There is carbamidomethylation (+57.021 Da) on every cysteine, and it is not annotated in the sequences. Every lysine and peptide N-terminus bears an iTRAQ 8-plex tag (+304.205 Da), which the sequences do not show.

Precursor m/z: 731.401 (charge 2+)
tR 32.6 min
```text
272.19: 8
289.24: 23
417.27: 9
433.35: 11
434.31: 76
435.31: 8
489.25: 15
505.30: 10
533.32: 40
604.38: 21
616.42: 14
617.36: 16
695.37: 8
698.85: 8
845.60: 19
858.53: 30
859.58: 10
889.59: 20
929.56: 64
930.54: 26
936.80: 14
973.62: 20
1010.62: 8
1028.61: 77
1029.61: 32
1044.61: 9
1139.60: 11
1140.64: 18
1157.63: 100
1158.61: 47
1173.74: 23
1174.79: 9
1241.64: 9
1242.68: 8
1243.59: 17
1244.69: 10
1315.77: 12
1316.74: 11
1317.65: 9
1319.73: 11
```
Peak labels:
mz,ion
289.24,y2 +NR
489.25,y4 +AE
617.36,y5 +Q
858.53,y7 +QL
929.56,y8 +A
1028.61,y9 +V
434.31,b1 +E
533.32,b2 +V
604.38,b3 +A
845.60,b5 +QL
973.62,b6 +Q
1044.61,b7 +A
1173.74,b8 +E
272.19,y2-NH3
1010.62,y9-H2O
505.30,a2
435.31,b1 13C
859.58,y7 13C
930.54,y8 13C
1029.61,y9 13C
1174.79,b8 13C
Interpretation: EVAQLQAENR (confident, 99%)
Mods: only the fixed ones | Formula: C54[13C]7H104N19[15N]O21 | Theoretical neutral mass: 1460.7890 Da | Intensity explained: 61% | Bond coverage: 7 of 9 | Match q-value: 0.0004 | Order not shown by the fragments: Q4-L5, N9-R10

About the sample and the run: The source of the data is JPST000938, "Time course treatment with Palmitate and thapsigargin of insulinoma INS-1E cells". Material from Rattus rattus was analysed. Conditions of this sample: material: INS-1E insulinoma cells; strain: INS-1E. Digestion of the proteins employed trypsin. These are CID spectra acquired on LTQ Orbitrap Velos. Low-resolution MS/MS; allow 0.5 m/z on fragment masses.